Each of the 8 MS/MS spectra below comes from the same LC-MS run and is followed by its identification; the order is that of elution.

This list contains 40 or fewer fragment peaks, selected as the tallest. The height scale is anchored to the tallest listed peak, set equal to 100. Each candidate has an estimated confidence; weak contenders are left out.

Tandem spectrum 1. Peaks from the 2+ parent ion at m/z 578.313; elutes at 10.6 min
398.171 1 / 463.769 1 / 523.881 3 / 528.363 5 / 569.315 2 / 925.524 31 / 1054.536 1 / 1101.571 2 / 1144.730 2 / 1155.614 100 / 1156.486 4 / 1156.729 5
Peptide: TEPNADPRKK [0.90]
Source protein: Importin-7 (IPO7, O95373)
Matched peaks: 528.363 -> y(4) | 925.524 -> y(8) | 1054.536 -> y(9) | 569.315 -> precursor-18(2+) | 1155.614 -> precursor | 398.171 -> internal-PNAD

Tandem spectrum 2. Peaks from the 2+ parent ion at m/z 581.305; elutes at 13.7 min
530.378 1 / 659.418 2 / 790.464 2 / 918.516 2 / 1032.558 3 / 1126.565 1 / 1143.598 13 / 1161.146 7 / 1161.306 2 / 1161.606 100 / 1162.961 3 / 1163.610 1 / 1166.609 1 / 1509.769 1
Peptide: ENQMEVRKK [0.90]
Source protein: Spectrin beta chain, non-erythrocytic 1 (SPTBN1, Q01082)
Matched peaks: 530.378 -> y(4) | 659.418 -> y(5) | 790.464 -> y(6) | 918.516 -> y(7) | 1032.558 -> y(8) | 1161.606 -> precursor

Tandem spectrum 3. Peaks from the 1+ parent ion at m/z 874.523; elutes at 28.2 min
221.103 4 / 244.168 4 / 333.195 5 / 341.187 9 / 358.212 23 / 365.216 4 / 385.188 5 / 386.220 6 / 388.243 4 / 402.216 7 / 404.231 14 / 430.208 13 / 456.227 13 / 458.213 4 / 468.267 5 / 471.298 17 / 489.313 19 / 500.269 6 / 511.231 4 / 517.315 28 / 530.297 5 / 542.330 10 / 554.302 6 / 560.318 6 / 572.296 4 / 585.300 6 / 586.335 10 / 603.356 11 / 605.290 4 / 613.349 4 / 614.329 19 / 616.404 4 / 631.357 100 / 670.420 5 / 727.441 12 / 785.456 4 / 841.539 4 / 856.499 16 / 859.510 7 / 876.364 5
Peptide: FGKALNPK [0.99]
Source protein: ATP-binding cassette sub-family C member 3 (ABCC3, O15438)
Matched peaks: 244.168 -> y(2) | 358.212 -> y(3) | 471.298 -> y(4) | 542.330 -> y(5) | 670.420 -> y(6) | 727.441 -> y(7) | 333.195 -> b(3) | 404.231 -> b(4) | 517.315 -> b(5) | 631.357 -> b(6) | 386.220 -> b(4)-18 | 613.349 -> b(6)-18 | 614.329 -> b(6)-17 | 489.313 -> a(5) | 603.356 -> a(6) | 856.499 -> precursor-18

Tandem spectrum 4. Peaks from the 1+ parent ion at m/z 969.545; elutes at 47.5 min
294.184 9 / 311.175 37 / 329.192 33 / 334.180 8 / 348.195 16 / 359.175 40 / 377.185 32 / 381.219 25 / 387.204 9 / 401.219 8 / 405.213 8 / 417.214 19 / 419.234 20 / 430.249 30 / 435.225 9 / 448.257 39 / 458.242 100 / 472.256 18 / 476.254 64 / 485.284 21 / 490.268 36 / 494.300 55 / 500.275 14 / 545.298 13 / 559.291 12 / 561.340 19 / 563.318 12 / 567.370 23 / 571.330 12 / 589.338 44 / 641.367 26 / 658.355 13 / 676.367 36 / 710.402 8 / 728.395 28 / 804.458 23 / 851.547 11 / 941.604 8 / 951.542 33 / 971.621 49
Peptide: AAVSFISKF [0.99]
Source protein: Protein BTG1 (BTG1, P62324)
Matched peaks: 294.184 -> y(2) | 381.219 -> y(3) | 494.300 -> y(4) | 641.367 -> y(5) | 728.395 -> y(6) | 329.192 -> b(4) | 476.254 -> b(5) | 589.338 -> b(6) | 676.367 -> b(7) | 804.458 -> b(8) | 710.402 -> y(6)-18 | 311.175 -> b(4)-18 | 458.242 -> b(5)-18 | 571.330 -> b(6)-18 | 658.355 -> b(7)-18 | 448.257 -> a(5) | 561.340 -> a(6) | 951.542 -> precursor-18 | 334.180 -> internal-VSF | 348.195 -> internal-SFI | 405.213 -> internal-AVSF | 435.225 -> internal-SFIS

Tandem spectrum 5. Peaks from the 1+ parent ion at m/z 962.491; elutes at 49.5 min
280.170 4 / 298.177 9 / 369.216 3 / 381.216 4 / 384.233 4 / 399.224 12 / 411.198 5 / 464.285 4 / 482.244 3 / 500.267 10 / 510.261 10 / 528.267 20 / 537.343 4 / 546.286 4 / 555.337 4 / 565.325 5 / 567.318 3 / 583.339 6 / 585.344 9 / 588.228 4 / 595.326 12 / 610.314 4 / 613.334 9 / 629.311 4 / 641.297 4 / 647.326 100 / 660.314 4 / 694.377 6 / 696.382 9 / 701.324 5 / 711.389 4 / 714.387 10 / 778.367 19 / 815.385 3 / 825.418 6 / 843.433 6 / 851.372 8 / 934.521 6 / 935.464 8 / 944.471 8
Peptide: ALMPSLTET [0.99]
Source protein: Amyloid-beta precursor protein (APP, P05067)
Matched peaks: 647.326 -> y(6) | 778.367 -> y(7) | 613.334 -> b(6) | 714.387 -> b(7) | 843.433 -> b(8) | 629.311 -> y(6)-18 | 482.244 -> b(5)-18 | 595.326 -> b(6)-18 | 696.382 -> b(7)-18 | 825.418 -> b(8)-18 | 585.344 -> a(6) | 944.471 -> precursor-18 | 280.170 -> internal-PSL-18 | 298.177 -> internal-PSL | 399.224 -> internal-PSLT | 528.267 -> internal-PSLTE

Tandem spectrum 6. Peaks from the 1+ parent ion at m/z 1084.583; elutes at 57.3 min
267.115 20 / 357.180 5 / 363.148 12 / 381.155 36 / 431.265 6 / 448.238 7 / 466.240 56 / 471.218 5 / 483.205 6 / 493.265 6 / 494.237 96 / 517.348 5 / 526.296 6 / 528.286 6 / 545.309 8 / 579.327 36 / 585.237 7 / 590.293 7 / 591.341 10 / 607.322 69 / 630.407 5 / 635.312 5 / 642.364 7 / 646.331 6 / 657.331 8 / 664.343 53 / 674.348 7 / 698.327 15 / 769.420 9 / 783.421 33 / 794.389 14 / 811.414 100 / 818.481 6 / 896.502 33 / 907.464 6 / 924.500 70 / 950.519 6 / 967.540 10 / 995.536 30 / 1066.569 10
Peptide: HENILGFIAA [0.99]
Matched peaks: 818.481 -> y(8) | 381.155 -> b(3) | 494.237 -> b(4) | 607.322 -> b(5) | 664.343 -> b(6) | 811.414 -> b(7) | 924.500 -> b(8) | 995.536 -> b(9) | 590.293 -> b(5)-17 | 646.331 -> b(6)-18 | 794.389 -> b(7)-17 | 907.464 -> b(8)-17 | 466.240 -> a(4) | 579.327 -> a(5) | 783.421 -> a(7) | 896.502 -> a(8) | 967.540 -> a(9) | 1066.569 -> precursor-18 | 357.180 -> internal-ENI | 431.265 -> internal-ILGF

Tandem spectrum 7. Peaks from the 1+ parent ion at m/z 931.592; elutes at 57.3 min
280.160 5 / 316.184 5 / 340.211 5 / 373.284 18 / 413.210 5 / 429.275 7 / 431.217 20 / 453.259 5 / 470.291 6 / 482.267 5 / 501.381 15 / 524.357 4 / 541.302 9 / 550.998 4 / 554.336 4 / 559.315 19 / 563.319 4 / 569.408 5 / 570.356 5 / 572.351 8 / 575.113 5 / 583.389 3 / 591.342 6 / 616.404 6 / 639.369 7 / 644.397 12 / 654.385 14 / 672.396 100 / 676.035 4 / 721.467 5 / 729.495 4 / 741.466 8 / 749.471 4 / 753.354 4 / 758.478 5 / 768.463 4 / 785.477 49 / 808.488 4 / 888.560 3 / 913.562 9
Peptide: TTLDKLLK [0.99]
Source protein: Desmoplakin (DSP, P15924)
Matched peaks: 373.284 -> y(3) | 501.381 -> y(4) | 616.404 -> y(5) | 729.495 -> y(6) | 316.184 -> b(3) | 431.217 -> b(4) | 559.315 -> b(5) | 672.396 -> b(6) | 785.477 -> b(7) | 413.210 -> b(4)-18 | 541.302 -> b(5)-18 | 654.385 -> b(6)-18 | 768.463 -> b(7)-17 | 644.397 -> a(6) | 913.562 -> precursor-18

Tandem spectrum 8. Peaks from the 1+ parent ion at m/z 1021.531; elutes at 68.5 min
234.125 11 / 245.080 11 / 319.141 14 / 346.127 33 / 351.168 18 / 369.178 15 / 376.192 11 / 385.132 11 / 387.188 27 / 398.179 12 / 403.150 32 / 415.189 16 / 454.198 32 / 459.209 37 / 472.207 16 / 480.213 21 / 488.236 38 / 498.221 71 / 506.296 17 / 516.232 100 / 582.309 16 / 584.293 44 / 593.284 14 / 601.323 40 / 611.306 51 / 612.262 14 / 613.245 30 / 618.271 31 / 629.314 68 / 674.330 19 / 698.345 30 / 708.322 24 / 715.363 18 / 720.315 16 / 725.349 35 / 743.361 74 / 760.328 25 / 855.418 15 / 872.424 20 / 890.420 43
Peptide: GLTDEINFL [0.99]
Source protein: Keratin, type II cytoskeletal 8 (KRT8, P05787)
Matched peaks: 506.296 -> y(4) | 387.188 -> b(4) | 516.232 -> b(5) | 629.314 -> b(6) | 743.361 -> b(7) | 890.420 -> b(8) | 369.178 -> b(4)-18 | 498.221 -> b(5)-18 | 611.306 -> b(6)-18 | 725.349 -> b(7)-18 | 872.424 -> b(8)-18 | 488.236 -> a(5) | 601.323 -> a(6) | 715.363 -> a(7) | 245.080 -> internal-DE | 346.127 -> internal-TDE | 459.209 -> internal-LTDE | 472.207 -> internal-DEIN

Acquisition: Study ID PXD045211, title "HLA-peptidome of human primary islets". The specimen is from Homo sapiens. Islets lysed by bead beating in IGEPAL buffer; HLA-I complexes immunoprecipitated with W6/32 beads, peptides acid-eluted, 5 kDa filtered, C18 cleaned; nanoElute Aurora C18 60 min gradient on timsTOF SCP, DDA-PASEF. The sample: material: pancreatic islets; clinical group: non-diabetic donor; treatment: none (untreated); extract: HLA class I-bound peptides (W6/32 immunoprecipitation). Prep note: protease digestion skipped. The measurements were made on timsTOF SCP.